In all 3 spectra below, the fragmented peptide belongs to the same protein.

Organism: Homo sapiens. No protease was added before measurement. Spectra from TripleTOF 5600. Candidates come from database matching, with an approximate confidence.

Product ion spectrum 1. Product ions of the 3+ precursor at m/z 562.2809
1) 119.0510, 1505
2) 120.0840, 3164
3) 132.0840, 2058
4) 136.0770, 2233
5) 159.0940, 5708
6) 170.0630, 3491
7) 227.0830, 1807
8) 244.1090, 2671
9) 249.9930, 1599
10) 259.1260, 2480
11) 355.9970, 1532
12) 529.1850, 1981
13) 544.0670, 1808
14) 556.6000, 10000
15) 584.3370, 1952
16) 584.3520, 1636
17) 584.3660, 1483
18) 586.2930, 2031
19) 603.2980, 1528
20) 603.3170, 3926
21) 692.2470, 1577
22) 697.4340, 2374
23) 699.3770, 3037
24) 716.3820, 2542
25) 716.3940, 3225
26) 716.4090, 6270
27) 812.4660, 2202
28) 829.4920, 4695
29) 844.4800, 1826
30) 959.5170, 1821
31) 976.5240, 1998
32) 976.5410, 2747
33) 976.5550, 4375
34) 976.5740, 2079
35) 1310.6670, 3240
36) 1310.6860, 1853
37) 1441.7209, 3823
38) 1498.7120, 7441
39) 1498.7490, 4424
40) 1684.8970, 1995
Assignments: 603.3170 is y5 | 716.4090 is y6 | 829.4920 is y7 | 976.5550 is y8 | 1310.6860 is y11 | 1441.7209 is y12 | 1498.7490 is y13 | 244.1090 is b2 | 586.2930 is y5-NH3 | 699.3770 is y6-NH3 | 812.4660 is y7-NH3 | 959.5170 is y8-NH3 | 529.1850 is b5-NH3 | 692.2470 is b6-NH3 | 556.6000 is prec-NH3³⁺ | 136.0770 is imm Y | 159.0940 is imm W
Suggested sequence: WGMNGYFLIERGKN
Certainty: 0.99

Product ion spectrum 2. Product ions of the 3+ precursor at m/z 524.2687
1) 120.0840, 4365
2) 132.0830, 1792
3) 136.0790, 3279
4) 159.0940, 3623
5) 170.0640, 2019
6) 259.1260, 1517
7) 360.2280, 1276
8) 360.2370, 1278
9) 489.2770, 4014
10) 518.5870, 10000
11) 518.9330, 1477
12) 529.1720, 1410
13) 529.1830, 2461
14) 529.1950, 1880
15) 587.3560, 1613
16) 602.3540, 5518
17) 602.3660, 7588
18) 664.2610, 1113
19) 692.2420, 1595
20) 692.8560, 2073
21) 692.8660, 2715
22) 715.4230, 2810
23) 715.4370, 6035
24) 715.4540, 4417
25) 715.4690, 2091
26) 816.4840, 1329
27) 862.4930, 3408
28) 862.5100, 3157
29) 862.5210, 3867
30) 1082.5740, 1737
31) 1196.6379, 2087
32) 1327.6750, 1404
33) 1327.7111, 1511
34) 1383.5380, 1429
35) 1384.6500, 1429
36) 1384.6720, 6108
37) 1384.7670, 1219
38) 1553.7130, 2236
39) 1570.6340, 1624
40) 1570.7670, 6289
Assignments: 360.2370 is y3 | 489.2770 is y4 | 602.3660 is y5 | 715.4540 is y6 | 862.5100 is y7 | 1196.6379 is y10 | 1327.6750 is y11 | 692.8560 is y12²⁺ | 529.1830 is b5-NH3 | 692.2420 is b6-NH3 | 518.5870 is prec-NH3³⁺ | 159.0940 is imm W
Suggested sequence: WGMNGYFLIERGK
Certainty: 0.99

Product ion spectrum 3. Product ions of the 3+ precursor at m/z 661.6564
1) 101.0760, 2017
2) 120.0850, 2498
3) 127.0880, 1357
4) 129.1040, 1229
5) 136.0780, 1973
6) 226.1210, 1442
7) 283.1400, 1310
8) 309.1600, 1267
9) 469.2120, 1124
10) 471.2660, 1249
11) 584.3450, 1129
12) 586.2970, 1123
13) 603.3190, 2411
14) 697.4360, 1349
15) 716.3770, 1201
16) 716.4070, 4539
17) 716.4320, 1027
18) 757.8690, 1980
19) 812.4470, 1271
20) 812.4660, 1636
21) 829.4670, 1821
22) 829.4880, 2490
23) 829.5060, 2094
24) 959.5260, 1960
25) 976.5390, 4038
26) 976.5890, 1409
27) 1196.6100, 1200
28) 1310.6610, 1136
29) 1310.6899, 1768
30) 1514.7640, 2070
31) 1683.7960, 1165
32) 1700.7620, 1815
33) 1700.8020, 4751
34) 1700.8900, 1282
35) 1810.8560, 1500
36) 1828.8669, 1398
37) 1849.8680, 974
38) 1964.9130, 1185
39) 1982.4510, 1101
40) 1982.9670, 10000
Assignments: 603.3190 is y5 | 716.4070 is y6 | 829.4880 is y7 | 976.5390 is y8 | 1310.6899 is y11 | 1514.7640 is y13 | 757.8690 is y13²⁺ | 1700.8020 is y14 | 1828.8669 is y15 | 283.1400 is b3 | 469.2120 is b4 | 586.2970 is y5-NH3 | 812.4660 is y7-NH3 | 959.5260 is y8-NH3 | 1683.7960 is y14-NH3 | 1810.8560 is y15-H2O | 127.0880 is a2 | 471.2660 is int. ERGK | 136.0780 is imm Y
Suggested sequence: GPQWGM[Oxidation]NGYFLIERGKN
Certainty: 0.99

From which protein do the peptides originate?
Pro-cathepsin H (CTSH, P09668).

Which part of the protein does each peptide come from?
GPQWGMNGYFLIERGKN (304-320), WGMNGYFLIERGK (307-319), WGMNGYFLIERGKN (307-320).

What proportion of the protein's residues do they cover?
17 of 335 amino acid residues (5%).